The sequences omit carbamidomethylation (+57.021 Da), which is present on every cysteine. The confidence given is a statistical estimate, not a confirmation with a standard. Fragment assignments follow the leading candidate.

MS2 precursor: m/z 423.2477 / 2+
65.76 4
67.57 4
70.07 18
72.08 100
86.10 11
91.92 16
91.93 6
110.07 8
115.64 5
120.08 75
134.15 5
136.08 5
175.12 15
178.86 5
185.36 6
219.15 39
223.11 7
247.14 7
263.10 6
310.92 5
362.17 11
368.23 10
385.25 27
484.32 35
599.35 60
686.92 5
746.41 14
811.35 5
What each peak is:
Imm-P 70.07
Imm-V 72.08
Imm-L/I 86.10
Imm-F 120.08
y1 175.12
a2 219.15
b2 247.14
FD internal 263.10
b3 362.17
y3-NH3 368.23
y3 385.25
y4 484.32
y5 599.35
y6 746.41
Match: VFDVPIR [99%]
PTMs: none; Calculated monoisotopic mass: 844.4807 Da; Precursor error: +0.2 ppm; Share of listed intensity explained: 83%; Precursor neutral mass: 844.481 Da; Residues whose order the peaks leave open: P5-I6

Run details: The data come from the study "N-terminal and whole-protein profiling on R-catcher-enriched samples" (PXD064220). Source organism: Homo sapiens. Experimental condition: material: cell line lysate, R-catcher-enriched proteins; treatment: R-catcher pull-down (N-terminal arginylation binder); extract: whole-protein tryptic digest, high-pH RPLC fractionated; fraction: high-pH fraction 11. Proteins were digested with trypsin. Instrument: Q Exactive; fragmentation: HCD.